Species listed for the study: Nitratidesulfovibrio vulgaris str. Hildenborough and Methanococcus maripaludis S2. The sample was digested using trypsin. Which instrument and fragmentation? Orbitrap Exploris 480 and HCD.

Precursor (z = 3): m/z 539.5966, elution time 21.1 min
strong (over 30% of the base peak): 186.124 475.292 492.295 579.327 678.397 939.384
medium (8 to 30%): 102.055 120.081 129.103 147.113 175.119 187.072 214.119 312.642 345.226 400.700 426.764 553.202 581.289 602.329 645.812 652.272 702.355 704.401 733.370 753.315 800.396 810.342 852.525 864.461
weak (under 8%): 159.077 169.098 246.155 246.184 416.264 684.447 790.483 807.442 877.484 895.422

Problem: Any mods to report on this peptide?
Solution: No modification to report.

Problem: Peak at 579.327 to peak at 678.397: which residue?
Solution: The separation is 99.070, consistent with valine (V) at residue mass 99.068.

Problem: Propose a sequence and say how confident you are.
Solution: GGHEGDVTGEVSFVAR
How sure: 0.99

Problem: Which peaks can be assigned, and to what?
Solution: [(175.119, "y1"), (246.155, "y2"), (345.226, "y3"), (492.295, "y4"), (579.327, "y5"), (678.397, "y6"), (807.442, "y7"), (864.461, "y8"), (553.202, "b6"), (652.272, "b7"), (753.315, "b8"), (810.342, "b9"), (939.384, "b10"), (159.077, "int. TG"), (187.072, "int. EG"), (102.055, "imm E"), (120.081, "imm F")]

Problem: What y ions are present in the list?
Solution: y1, y2, y3, y4, y5, y6, y7 and y8.

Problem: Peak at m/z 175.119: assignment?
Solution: The ion observed at m/z 175.119 is y1. It represents the last residue (R), charge 1+.

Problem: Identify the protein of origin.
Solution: SEC-C motif domain protein (DVU_0242, Q72FH1, Nitratidesulfovibrio vulgaris), residues 84 to 99.

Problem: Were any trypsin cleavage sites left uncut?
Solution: Missed cleavages: none.